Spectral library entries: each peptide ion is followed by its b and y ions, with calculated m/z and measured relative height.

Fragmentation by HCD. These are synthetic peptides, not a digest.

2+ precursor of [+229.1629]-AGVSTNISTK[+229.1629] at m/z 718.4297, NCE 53
301.207 ... 6000 "b1+"
358.229 ... 9999 "b2+"
376.276 ... 1999 "y1+"
457.297 ... 4099 "b3+"
477.323 ... 1100 "y2+"
544.329 ... 2900 "b4+"
564.355 ... 1500 "y3+"
645.377 ... 1200 "b5+"
677.440 ... 400 "y4+"
759.420 ... 2099 "b6+"

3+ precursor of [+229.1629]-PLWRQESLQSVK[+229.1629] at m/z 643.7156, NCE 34
376.276 ... 9999 "y1+"
475.344 ... 2500 "y2+"
520.298 ... 2500 "b6++"
562.376 ... 7499 "y3+"
690.435 ... 2500 "y4+"

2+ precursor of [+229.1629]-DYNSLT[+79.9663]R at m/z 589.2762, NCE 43
175.119 ... 8598 "y1+"
345.197 ... 9999 "b1+"
508.260 ... 5400 "b2+"
622.303 ... 9198 "b3+"
709.335 ... 7997 "b4+"
822.419 ... 1000 "b5+"

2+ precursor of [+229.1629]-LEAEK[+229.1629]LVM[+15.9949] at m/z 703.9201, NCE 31
166.053 ... 300 "y1+"
265.122 ... 200 "y2+"
343.254 ... 1600 "b1+"
472.297 ... 1999 "b2+"
515.321 ... 2600 "b5++"
543.334 ... 700 "b3+"
571.863 ... 6601 "b6++"
621.397 ... 9999 "b7++"
735.464 ... 400 "y4+"
864.506 ... 200 "y5+"
935.543 ... 500 "y6+"
1029.635 ... 200 "b5+"
1064.586 ... 500 "y7+"
1142.719 ... 200 "b6+"
1241.787 ... 100 "b7+"

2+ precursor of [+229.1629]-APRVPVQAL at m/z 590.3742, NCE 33
132.102 ... 1400 "y1+"
203.139 ... 2300 "y2+"
301.207 ... 5497 "b1+"
327.218 ... 700 "b4++"
331.198 ... 1400 "y3+"
375.745 ... 400 "b5++"
425.279 ... 1600 "b6++"
489.308 ... 9999 "b7++"
524.827 ... 8300 "b8++"
527.319 ... 1400 "y5+"
554.361 ... 600 "b3+"
626.387 ... 400 "y6+"
653.430 ... 700 "b4+"
849.551 ... 700 "b6+"
879.541 ... 3100 "y8+"
977.609 ... 700 "b7+"
1048.646 ... 200 "b8+"

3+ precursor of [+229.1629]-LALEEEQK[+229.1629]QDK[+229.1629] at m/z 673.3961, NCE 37
343.254 ... 7797 "b1+"
376.276 ... 9999 "y1+"
414.291 ... 5600 "b2+"
488.813 ... 1400 "y4++"
491.303 ... 2400 "y2+"
527.375 ... 2800 "b3+"
552.843 ... 4399 "y5++"
617.364 ... 3899 "y6++"
619.361 ... 3000 "y3+"
656.418 ... 3300 "b4+"
681.885 ... 3000 "y7++"
700.414 ... 3000 "b8++"
746.406 ... 2800 "y8++"
764.443 ... 900 "b9++"
785.461 ... 3000 "b5+"
802.948 ... 3200 "y9++"
821.956 ... 7597 "b10++"
838.467 ... 6699 "y10++"
914.503 ... 2600 "b6+"
976.619 ... 1200 "y4+"
1042.562 ... 1800 "b7+"

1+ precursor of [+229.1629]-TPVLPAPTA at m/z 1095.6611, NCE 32
191.103 ... 100 "y2+"
288.155 ... 3601 "y3+"
331.218 ... 4599 "b1+"
359.193 ... 300 "y4+"
428.271 ... 100 "b2+"
456.245 ... 2400 "y5+"
527.339 ... 6298 "b3+"
569.329 ... 800 "y6+"
640.423 ... 9999 "b4+"
737.476 ... 600 "b5+"
765.451 ... 700 "y8+"
808.513 ... 2199 "b6+"
1006.613 ... 100 "b8+"

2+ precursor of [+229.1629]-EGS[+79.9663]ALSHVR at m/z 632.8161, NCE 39
175.119 ... 9999 "y1+"
274.187 ... 1899 "y2+"
359.213 ... 2700 "b1+"
411.246 ... 1899 "y3+"
416.234 ... 1200 "b2+"
498.278 ... 2500 "y4+"
611.362 ... 1000 "y5+"
682.399 ... 2300 "y6+"

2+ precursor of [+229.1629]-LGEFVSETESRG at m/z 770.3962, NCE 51
232.140 ... 900 "y2+"
319.172 ... 3601 "y3+"
343.254 ... 2400 "b1+"
400.276 ... 2700 "b2+"
448.215 ... 500 "y4+"
529.318 ... 9999 "b3+"
549.263 ... 700 "y5+"
676.387 ... 4599 "b4+"
678.305 ... 200 "y6+"
765.337 ... 200 "y7+"
775.455 ... 1000 "b5+"
862.487 ... 500 "b6+"
991.530 ... 100 "b7+"
1011.474 ... 100 "y9+"

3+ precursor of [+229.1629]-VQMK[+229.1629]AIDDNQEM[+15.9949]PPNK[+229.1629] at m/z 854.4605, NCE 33
294.189 ... 1200 "y3++"
329.239 ... 1400 "b1+"
342.716 ... 3999 "y4++"
376.276 ... 1400 "y1+"
416.233 ... 400 "y5++"
457.297 ... 600 "b2+"
473.301 ... 800 "b4++"
490.319 ... 600 "y2+"
508.820 ... 800 "b5++"
565.362 ... 1000 "b6++"
587.371 ... 3000 "y3+"
622.875 ... 3000 "b7++"
680.389 ... 4599 "b8++"
684.424 ... 9999 "y4+"
737.410 ... 1000 "b9++"
801.440 ... 1999 "b10++"
831.460 ... 600 "y5+"
865.961 ... 4199 "b11++"
939.479 ... 1200 "b12++"
945.596 ... 200 "b4+"
1202.604 ... 600 "y8+"

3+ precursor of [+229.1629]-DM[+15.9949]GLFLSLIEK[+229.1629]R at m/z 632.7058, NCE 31
175.119 ... 2812 "y1+"
266.692 ... 9999 "y2++"
345.197 ... 1875 "b1+"
387.755 ... 312 "y4++"
444.297 ... 625 "y5++"
487.813 ... 937 "y6++"
544.355 ... 625 "y7++"
549.254 ... 312 "b3+"
617.890 ... 625 "y8++"
661.419 ... 625 "y3+"
662.338 ... 1562 "b4+"
702.942 ... 2500 "y10++"
774.503 ... 937 "y4+"
776.460 ... 1875 "y11++"
809.406 ... 1875 "b5+"
861.499 ... 2812 "b11++"
887.588 ... 625 "y5+"
922.491 ... 937 "b6+"
974.620 ... 1250 "y6+"
1009.523 ... 937 "b7+"
1087.704 ... 625 "y7+"
1122.607 ... 937 "b8+"
1364.733 ... 1875 "b10+"

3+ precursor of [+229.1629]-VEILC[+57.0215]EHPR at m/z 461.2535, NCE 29
175.119 ... 800 "y1+"
205.119 ... 900 "y3++"
269.640 ... 200 "y4++"
272.172 ... 4099 "y2+"
329.239 ... 600 "b1+"
349.656 ... 1700 "y5++"
406.198 ... 1000 "y6++"
409.231 ... 3100 "y3+"
458.281 ... 6498 "b2+"
462.740 ... 200 "y7++"
538.273 ... 3701 "y4+"
555.794 ... 1300 "b7++"
571.365 ... 9999 "b3+"
684.449 ... 3798 "b4+"
698.304 ... 7699 "y5+"
811.388 ... 1400 "y6+"
844.480 ... 700 "b5+"
924.472 ... 100 "y7+"
973.523 ... 1300 "b6+"